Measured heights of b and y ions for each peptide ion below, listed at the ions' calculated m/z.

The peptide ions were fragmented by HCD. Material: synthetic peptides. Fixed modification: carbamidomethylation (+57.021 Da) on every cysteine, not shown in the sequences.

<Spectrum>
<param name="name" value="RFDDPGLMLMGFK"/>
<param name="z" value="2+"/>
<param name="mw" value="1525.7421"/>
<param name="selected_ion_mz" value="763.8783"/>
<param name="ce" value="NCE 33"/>
<MZ>147.11 294.18 351.20 401.20 419.20 466.72 482.24 523.26 534.23 595.33 688.30 726.37 801.39 932.43 993.53 1045.51 1108.55 1176.55 1233.58 1380.64</MZ>
<I>30 15 25 4 18 3 16 3 100 8 7 3 24 31 28 18 3 7 18 5</I>
<ann>"y1" "y2" "y3" "b7++" "b3" "b8++" "y4" "b9++" "b4" "y5" "b6" "y6" "b7" "b8" "y9" "b9" "y10" "b10" "b11" "b12"</ann>
</Spectrum>

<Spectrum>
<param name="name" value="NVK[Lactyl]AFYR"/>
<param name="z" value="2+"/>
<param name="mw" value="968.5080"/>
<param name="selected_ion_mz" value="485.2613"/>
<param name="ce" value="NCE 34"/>
<MZ>175.12 214.12 338.18 414.23 428.24 485.25 556.29 756.40 855.47</MZ>
<I>48 7 11 8 2 18 59 100 3</I>
<ann>"y1" "b2" "y2" "b3" "y6++" "y3" "y4" "y5" "y6"</ann>
</Spectrum>

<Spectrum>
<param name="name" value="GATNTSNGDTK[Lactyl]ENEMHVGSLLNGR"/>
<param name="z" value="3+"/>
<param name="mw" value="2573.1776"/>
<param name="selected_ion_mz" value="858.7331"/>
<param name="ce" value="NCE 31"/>
<MZ>129.07 175.12 230.11 232.14 344.16 346.18 445.20 459.27 476.77 532.24 572.35 606.81 659.38 663.83 703.30 716.40 728.35 818.33 828.41 878.94 919.38 936.45 952.53 964.96 1021.98 1065.50 1083.57 1116.02 1119.49 1212.62 1326.66 1455.70 1491.62</MZ>
<I>12 100 23 9 14 23 13 16 5 3 6 8 13 8 2 84 11 2 26 56 3 11 36 32 34 27 18 19 3 1 11 5 2</I>
<ann>"b2" "y1" "b3" "y2" "b4" "y3" "b5" "y4" "y9++" "b6" "y5" "y11++" "y6" "y12++" "b8" "y7" "y13++" "b9" "y14++" "y15++" "b10" "y16++" "y9" "y17++" "y18++" "y19++" "y10" "y20++" "b11" "y11" "y12" "y13" "b14"</ann>
</Spectrum>

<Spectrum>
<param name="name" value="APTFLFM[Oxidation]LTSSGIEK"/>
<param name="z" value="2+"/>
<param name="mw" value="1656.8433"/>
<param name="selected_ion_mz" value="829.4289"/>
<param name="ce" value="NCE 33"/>
<MZ>147.11 169.10 270.14 417.21 446.26 620.33 721.37 937.49 981.49 1128.56 1241.64</MZ>
<I>100 65 63 68 34 29 41 43 46 42 45</I>
<ann>"y1" "b2" "b3" "b4" "y4" "y6" "y7" "b8" "y9" "y10" "y11"</ann>
</Spectrum>

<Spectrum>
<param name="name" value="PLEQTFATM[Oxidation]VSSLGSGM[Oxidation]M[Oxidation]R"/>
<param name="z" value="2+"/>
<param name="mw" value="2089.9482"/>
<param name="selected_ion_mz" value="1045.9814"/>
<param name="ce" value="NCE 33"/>
<MZ>175.12 211.14 340.19 468.25 569.29 670.26 787.40 870.38 957.41 1304.56 1375.60 1522.67</MZ>
<I>32 75 100 81 50 37 22 25 44 24 25 17</I>
<ann>"y1" "b2" "b3" "b4" "b5" "y6" "b7" "y8" "y9" "y12" "y13" "y14"</ann>
</Spectrum>

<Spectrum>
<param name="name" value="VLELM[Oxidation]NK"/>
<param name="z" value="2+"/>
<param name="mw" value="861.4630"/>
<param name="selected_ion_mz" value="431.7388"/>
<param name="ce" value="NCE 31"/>
<MZ>147.11 213.16 261.16 342.20 382.20 408.19 455.29 521.28 602.32 650.32 763.40</MZ>
<I>18 53 18 6 6 18 1 44 1 100 51</I>
<ann>"y1" "b2" "y2" "b3" "y6++" "y3" "b4" "y4" "b5" "y5" "y6"</ann>
</Spectrum>

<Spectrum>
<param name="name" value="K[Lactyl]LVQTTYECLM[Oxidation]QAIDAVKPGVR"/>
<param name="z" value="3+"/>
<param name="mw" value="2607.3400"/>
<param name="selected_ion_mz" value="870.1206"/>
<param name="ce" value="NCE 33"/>
<MZ>175.12 314.21 413.28 421.25 428.26 518.27 541.33 556.36 650.86 655.42 726.46 841.49 954.57 1025.61 1035.54 1153.67 1300.70 1413.79</MZ>
<I>20 65 53 4 100 3 10 39 4 12 32 47 39 26 21 24 9 6</I>
<ann>"y1" "b2" "b3" "y8++" "y4" "b8++" "b4" "y5" "y12++" "y6" "y7" "y8" "y9" "y10" "b8" "y11" "y12" "y13"</ann>
</Spectrum>